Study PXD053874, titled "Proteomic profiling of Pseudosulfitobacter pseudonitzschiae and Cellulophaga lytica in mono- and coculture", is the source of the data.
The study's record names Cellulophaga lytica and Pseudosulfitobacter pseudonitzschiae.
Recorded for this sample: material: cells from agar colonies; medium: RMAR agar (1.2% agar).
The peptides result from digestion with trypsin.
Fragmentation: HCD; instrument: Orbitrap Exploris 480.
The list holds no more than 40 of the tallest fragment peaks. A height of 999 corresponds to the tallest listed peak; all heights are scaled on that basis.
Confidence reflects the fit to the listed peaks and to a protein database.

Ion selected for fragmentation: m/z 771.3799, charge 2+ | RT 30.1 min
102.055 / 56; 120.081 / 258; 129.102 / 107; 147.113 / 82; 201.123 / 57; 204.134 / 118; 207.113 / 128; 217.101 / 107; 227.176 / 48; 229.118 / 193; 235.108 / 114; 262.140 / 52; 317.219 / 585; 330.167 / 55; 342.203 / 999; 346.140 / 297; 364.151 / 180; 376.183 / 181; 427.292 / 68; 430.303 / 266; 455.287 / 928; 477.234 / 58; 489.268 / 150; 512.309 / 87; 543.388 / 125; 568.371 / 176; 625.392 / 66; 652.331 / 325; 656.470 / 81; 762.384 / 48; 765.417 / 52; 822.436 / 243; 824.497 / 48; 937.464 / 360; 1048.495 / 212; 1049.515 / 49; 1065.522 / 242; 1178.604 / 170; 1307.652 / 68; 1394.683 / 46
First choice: FSELQDGIYLNDK
Reliability: confident, 99%
Monoisotopic mass: 1540.7409 Da
Protein: Dipeptidyl carboxypeptidase (Celly_2846, F0RBL3)
Protein's organism: Cellulophaga lytica
Explained peaks:
mz,ion
147.113,y1
262.140,y2
376.183,y3
489.268,y4
652.331,y5
765.417,y6
822.436,y7
937.464,y8
1065.522,y9
1178.604,y10
1307.652,y11
1394.683,y12
235.108,b2
364.151,b3
477.234,b4
129.102,y1-18
1048.495,y9-17
346.140,b3-18
207.113,a2
330.167,int SEL
102.055,imm(E)
120.081,imm(F)